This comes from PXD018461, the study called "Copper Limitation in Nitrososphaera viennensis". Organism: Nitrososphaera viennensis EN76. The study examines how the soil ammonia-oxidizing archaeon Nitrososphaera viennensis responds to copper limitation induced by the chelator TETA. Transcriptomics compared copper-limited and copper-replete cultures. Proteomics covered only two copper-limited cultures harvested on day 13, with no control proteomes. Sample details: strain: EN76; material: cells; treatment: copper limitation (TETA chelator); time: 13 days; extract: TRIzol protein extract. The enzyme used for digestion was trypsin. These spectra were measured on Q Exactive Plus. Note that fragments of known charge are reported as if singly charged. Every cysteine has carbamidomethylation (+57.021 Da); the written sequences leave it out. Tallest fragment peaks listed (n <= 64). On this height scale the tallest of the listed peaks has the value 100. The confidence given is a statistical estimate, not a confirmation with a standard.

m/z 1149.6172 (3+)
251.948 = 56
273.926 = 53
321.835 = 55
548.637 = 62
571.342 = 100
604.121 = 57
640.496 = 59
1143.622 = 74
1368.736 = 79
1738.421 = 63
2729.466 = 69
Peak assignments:
ion	m/z
y(10)	1143.622
Peptide call: VSSPIEVKVEAAVNPSEDPQKVISAIENVIER, probability 60%